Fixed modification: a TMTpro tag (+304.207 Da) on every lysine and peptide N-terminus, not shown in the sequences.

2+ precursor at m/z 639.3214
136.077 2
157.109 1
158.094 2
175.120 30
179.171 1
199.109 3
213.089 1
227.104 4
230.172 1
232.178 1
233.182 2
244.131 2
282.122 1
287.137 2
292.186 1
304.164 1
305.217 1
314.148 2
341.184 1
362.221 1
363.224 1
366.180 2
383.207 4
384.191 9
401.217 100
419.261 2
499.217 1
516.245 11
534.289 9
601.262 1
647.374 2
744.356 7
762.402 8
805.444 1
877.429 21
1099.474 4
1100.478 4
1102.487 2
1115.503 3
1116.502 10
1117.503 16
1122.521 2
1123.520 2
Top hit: NDLDDPER
Match confidence: almost certain, 99%
PTMs: only the fixed ones
Theoretical neutral mass: 1276.6220 Da
Mass error: +4.9 ppm
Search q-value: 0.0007
Protein's organism: Mus musculus
Measured neutral mass: 1276.628 Da
Order taken from the database: none
Interpreted peaks:
401.217	y3
175.120	y1
877.429	b5
516.245	y4
384.191	y3-NH3
534.289	b2
762.402	b4
744.356	y6
383.207	y3-H2O
227.104	internal-PE
199.109	internal-PE-CO
158.094	y1-NH3
287.137	y2-NH3
419.261	b1
647.374	b3
305.217	tag ion
499.217	y4-NH3
157.109	y1-H2O
304.164	y2
213.089	internal-DP

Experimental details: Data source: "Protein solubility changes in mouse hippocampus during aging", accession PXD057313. Species: Mus musculus. The study examines how protein solubility changes in the mouse hippocampus during aging, profiling soluble and insoluble protein fractions. Samples from different ages and fractions were labelled with 18-plex TMT, pooled, and fractionated by basic pH reverse phase chromatography, so each run holds all conditions. Conditions of this sample: run type: fraction series; material: hippocampus; fraction: 8. The protease used was trypsin. Spectra were recorded on Orbitrap Exploris 480 using HCD fragmentation.